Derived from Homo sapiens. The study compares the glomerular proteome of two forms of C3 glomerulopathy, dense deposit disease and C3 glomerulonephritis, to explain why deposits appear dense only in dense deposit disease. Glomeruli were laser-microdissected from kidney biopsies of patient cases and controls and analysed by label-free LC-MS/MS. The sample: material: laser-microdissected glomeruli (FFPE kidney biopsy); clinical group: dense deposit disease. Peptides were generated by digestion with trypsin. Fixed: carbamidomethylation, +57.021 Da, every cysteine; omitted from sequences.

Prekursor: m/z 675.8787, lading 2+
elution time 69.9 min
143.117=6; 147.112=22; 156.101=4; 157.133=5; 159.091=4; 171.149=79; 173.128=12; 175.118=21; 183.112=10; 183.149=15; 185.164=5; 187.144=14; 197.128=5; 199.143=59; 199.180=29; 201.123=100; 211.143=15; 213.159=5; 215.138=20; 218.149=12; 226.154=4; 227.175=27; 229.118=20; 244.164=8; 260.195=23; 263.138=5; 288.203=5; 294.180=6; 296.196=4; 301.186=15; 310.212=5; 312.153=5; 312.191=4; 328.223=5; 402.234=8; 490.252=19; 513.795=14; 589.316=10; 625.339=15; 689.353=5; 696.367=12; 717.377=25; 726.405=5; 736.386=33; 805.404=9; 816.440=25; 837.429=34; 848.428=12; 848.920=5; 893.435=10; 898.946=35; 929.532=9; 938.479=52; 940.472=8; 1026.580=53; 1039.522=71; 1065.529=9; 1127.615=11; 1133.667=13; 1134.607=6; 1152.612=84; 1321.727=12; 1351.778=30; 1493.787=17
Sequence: VVLTTTFVDDIK, probability 99%
Elemental formula: C62H103N13O20
Calculated mass: 1349.7442 Da
Mass error: -1.0 ppm
Share of listed intensity explained: 40%
Cleavages seen: 9 of 11
Source protein: Complement component C9 (C9, P02748)
Protein's organism: Homo sapiens
Neutral mass: 1349.743 Da
Termini: one end was not made by the enzyme
Residues whose order the peaks leave open: none
Assignments:
147.112 y(1)
260.195 y(2)
490.252 y(4)
589.316 y(5)
736.386 y(6)
837.429 y(7)
938.479 y(8)
1039.522 y(9)
1152.612 y(10)
199.143 b(2)
1134.607 y(10)-H2O
171.149 a(2)